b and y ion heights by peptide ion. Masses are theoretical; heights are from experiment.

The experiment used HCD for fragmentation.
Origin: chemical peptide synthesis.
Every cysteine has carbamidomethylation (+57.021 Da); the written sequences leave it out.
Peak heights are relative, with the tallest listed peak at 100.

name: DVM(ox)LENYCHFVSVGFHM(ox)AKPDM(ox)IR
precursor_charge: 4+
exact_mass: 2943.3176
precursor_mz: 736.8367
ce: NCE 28
ions:
  - mz: 175.119
    intensity: 9
    assignment: "y1"
  - mz: 215.103
    intensity: 50
    assignment: "b2"
  - mz: 362.138
    intensity: 97
    assignment: "b3"
  - mz: 435.238
    intensity: 6
    assignment: "y3"
  - mz: 475.222
    intensity: 9
    assignment: "b4"
  - mz: 497.246
    intensity: 6
    assignment: "y8^2"
  - mz: 635.315
    intensity: 10
    assignment: "y16^3"
  - mz: 647.318
    intensity: 22
    assignment: "y5"
  - mz: 667.821
    intensity: 54
    assignment: "y11^2"
  - mz: 717.355
    intensity: 12
    assignment: "y12^2"
  - mz: 743.013
    intensity: 13
    assignment: "y18^3"
  - mz: 760.871
    intensity: 42
    assignment: "y13^2"
  - mz: 781.027
    intensity: 36
    assignment: "y19^3"
  - mz: 810.405
    intensity: 24
    assignment: "y14^2"
  - mz: 824.042
    intensity: 75
    assignment: "y20^3"
  - mz: 846.450
    intensity: 9
    assignment: "y7"
  - mz: 861.736
    intensity: 100
    assignment: "y21^3"
  - mz: 910.748
    intensity: 71
    assignment: "y22^3"
  - mz: 952.469
    intensity: 11
    assignment: "y16^2"
  - mz: 993.486
    intensity: 14
    assignment: "y8"
  - mz: 1032.484
    intensity: 7
    assignment: "y17^2"

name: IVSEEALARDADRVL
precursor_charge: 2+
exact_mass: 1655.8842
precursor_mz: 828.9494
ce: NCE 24
ions:
  - mz: 213.160
    intensity: 8
    assignment: "b2"
  - mz: 387.271
    intensity: 100
    assignment: "y3"
  - mz: 550.315
    intensity: 36
    assignment: "y10^2"
  - mz: 573.336
    intensity: 52
    assignment: "y5"
  - mz: 614.836
    intensity: 29
    assignment: "y11^2"
  - mz: 688.362
    intensity: 6
    assignment: "y6"
  - mz: 713.868
    intensity: 58
    assignment: "b13^2"
  - mz: 722.873
    intensity: 6
    assignment: "y13^2"
  - mz: 763.402
    intensity: 48
    assignment: "b14^2"
  - mz: 772.407
    intensity: 81
    assignment: "y14^2"
  - mz: 813.435
    intensity: 8
    assignment: "b8"
  - mz: 969.536
    intensity: 5
    assignment: "b9"
  - mz: 1084.563
    intensity: 41
    assignment: "b10"
  - mz: 1270.627
    intensity: 68
    assignment: "b12"

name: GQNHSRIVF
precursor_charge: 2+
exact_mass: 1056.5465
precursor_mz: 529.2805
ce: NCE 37
ions:
  - mz: 166.086
    intensity: 22
    assignment: "y1"
  - mz: 186.087
    intensity: 41
    assignment: "b2"
  - mz: 265.155
    intensity: 8
    assignment: "y2"
  - mz: 300.130
    intensity: 4
    assignment: "b3"
  - mz: 340.665
    intensity: 100
    assignment: "b6^2"
  - mz: 379.719
    intensity: 19
    assignment: "y6^2"
  - mz: 397.207
    intensity: 27
    assignment: "b7^2"
  - mz: 436.741
    intensity: 8
    assignment: "y7^2"
  - mz: 437.189
    intensity: 4
    assignment: "b4"
  - mz: 446.741
    intensity: 10
    assignment: "b8^2"
  - mz: 524.221
    intensity: 3
    assignment: "b5"
  - mz: 534.340
    intensity: 11
    assignment: "y4"
  - mz: 621.372
    intensity: 64
    assignment: "y5"
  - mz: 680.322
    intensity: 17
    assignment: "b6"
  - mz: 758.431
    intensity: 45
    assignment: "y6"
  - mz: 793.406
    intensity: 9
    assignment: "b7"
  - mz: 872.474
    intensity: 60
    assignment: "y7"
  - mz: 892.475
    intensity: 2
    assignment: "b8"

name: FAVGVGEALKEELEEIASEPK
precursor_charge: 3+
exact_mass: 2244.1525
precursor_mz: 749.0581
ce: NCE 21
ions:
  - mz: 147.113
    intensity: 2
    assignment: "y1"
  - mz: 219.113
    intensity: 51
    assignment: "b2"
  - mz: 244.166
    intensity: 29
    assignment: "y2"
  - mz: 318.181
    intensity: 23
    assignment: "b3"
  - mz: 322.684
    intensity: 1
    assignment: "y6^2"
  - mz: 373.208
    intensity: 17
    assignment: "y3"
  - mz: 375.203
    intensity: 22
    assignment: "b4"
  - mz: 387.206
    intensity: 2
    assignment: "y7^2"
  - mz: 451.727
    intensity: 5
    assignment: "y8^2"
  - mz: 460.240
    intensity: 25
    assignment: "y4"
  - mz: 474.271
    intensity: 32
    assignment: "b5"
  - mz: 486.779
    intensity: 1
    assignment: "b10^2"
  - mz: 508.269
    intensity: 5
    assignment: "y9^2"
  - mz: 531.277
    intensity: 38
    assignment: "y5"
  - mz: 551.301
    intensity: 2
    assignment: "b11^2"
  - mz: 615.822
    intensity: 19
    assignment: "b12^2"
  - mz: 637.312
    intensity: 1
    assignment: "y11^2"
  - mz: 644.361
    intensity: 20
    assignment: "y6"
  - mz: 660.335
    intensity: 3
    assignment: "b7"
  - mz: 672.364
    intensity: 18
    assignment: "b13^2"
  - mz: 701.359
    intensity: 12
    assignment: "y12^2"
  - mz: 731.372
    intensity: 5
    assignment: "b8"
  - mz: 736.885
    intensity: 19
    assignment: "b14^2"
  - mz: 757.901
    intensity: 7
    assignment: "y13^2"
  - mz: 773.404
    intensity: 22
    assignment: "y7"
  - mz: 793.420
    intensity: 11
    assignment: "y14^2"
  - mz: 801.406
    intensity: 39
    assignment: "b15^2"
  - mz: 844.456
    intensity: 9
    assignment: "b9"
  - mz: 857.941
    intensity: 32
    assignment: "y15^2"
  - mz: 857.949
    intensity: 32
    assignment: "b16^2"
  - mz: 886.452
    intensity: 100
    assignment: "y16^2"
  - mz: 893.467
    intensity: 23
    assignment: "b17^2"
  - mz: 902.447
    intensity: 25
    assignment: "y8"
  - mz: 935.986
    intensity: 17
    assignment: "y17^2"
  - mz: 936.983
    intensity: 15
    assignment: "b18^2"
  - mz: 964.497
    intensity: 86
    assignment: "y18^2"
  - mz: 1001.504
    intensity: 6
    assignment: "b19^2"
  - mz: 1014.031
    intensity: 63
    assignment: "y19^2"
  - mz: 1015.531
    intensity: 9
    assignment: "y9"
  - mz: 1049.549
    intensity: 8
    assignment: "y20^2"
  - mz: 1101.594
    intensity: 2
    assignment: "b11"
  - mz: 1144.573
    intensity: 2
    assignment: "y10"
  - mz: 1230.636
    intensity: 5
    assignment: "b12"
  - mz: 1273.616
    intensity: 2
    assignment: "y11"
  - mz: 1343.721
    intensity: 2
    assignment: "b13"

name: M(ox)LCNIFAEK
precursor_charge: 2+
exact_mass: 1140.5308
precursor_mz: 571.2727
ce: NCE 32
ions:
  - mz: 147.113
    intensity: 25
    assignment: "y1"
  - mz: 261.127
    intensity: 20
    assignment: "b2"
  - mz: 276.155
    intensity: 18
    assignment: "y2"
  - mz: 347.193
    intensity: 34
    assignment: "y3"
  - mz: 421.157
    intensity: 11
    assignment: "b3"
  - mz: 441.213
    intensity: 6
    assignment: "y7^2"
  - mz: 494.261
    intensity: 51
    assignment: "y4"
  - mz: 535.200
    intensity: 6
    assignment: "b4"
  - mz: 607.345
    intensity: 14
    assignment: "y5"
  - mz: 648.284
    intensity: 8
    assignment: "b5"
  - mz: 721.388
    intensity: 35
    assignment: "y6"
  - mz: 881.419
    intensity: 100
    assignment: "y7"
  - mz: 994.503
    intensity: 22
    assignment: "y8"

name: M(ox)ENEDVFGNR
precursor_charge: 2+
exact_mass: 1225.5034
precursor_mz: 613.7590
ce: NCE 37
ions:
  - mz: 175.119
    intensity: 28
    assignment: "y1"
  - mz: 277.085
    intensity: 28
    assignment: "b2"
  - mz: 289.162
    intensity: 6
    assignment: "y2"
  - mz: 346.183
    intensity: 56
    assignment: "y3"
  - mz: 391.128
    intensity: 12
    assignment: "b3"
  - mz: 493.252
    intensity: 100
    assignment: "y4"
  - mz: 520.171
    intensity: 4
    assignment: "b4"
  - mz: 592.320
    intensity: 83
    assignment: "y5"
  - mz: 635.198
    intensity: 4
    assignment: "b5"
  - mz: 707.347
    intensity: 56
    assignment: "y6"
  - mz: 836.390
    intensity: 45
    assignment: "y7"
  - mz: 950.433
    intensity: 65
    assignment: "y8"
  - mz: 1079.475
    intensity: 18
    assignment: "y9"